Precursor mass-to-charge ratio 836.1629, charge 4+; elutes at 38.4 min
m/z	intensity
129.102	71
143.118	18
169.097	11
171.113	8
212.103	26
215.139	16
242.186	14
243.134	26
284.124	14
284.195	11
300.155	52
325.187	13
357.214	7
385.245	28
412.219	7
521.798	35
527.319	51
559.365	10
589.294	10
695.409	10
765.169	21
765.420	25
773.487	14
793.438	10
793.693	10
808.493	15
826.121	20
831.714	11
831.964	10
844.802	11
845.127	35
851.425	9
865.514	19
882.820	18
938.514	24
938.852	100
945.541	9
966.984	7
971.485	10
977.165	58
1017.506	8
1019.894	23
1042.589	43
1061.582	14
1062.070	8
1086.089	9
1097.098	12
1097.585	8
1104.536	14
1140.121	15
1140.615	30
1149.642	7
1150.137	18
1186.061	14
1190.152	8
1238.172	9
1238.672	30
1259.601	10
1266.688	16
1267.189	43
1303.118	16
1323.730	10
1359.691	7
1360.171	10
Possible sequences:
1. LEGIPNLSFYC[Propionamide]TGGHFDREALVYVGQDAAK (toss-up, 40%)
Observed mass: 3340.622 Da
Interpreted peaks: y6 = 589.294 | y8 +YV = 851.425 | y18 2+ = 966.984 | y19 2+ +T = 1017.506 | y20 2+ +C[Propionamide] = 1104.536 | y21 2+ +Y = 1186.061 | y22 2+ +F = 1259.601 | y23 2+ +S = 1303.118 | b2 +LE = 243.134 | b3 +G = 300.155 | y1-H2O = 129.102 | a2 = 215.139

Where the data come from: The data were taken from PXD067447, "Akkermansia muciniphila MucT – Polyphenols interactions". Organism: Akkermansia muciniphila ATCC BAA-835. Conditions of this sample: strain: MucT (ATCC BAA-835); material: cells; medium: basal medium; treatment: vehicle control; time: 21 h. For digestion, trypsin was used. The peptide ions were fragmented by HCD; the mass spectrometer was Orbitrap Exploris 480.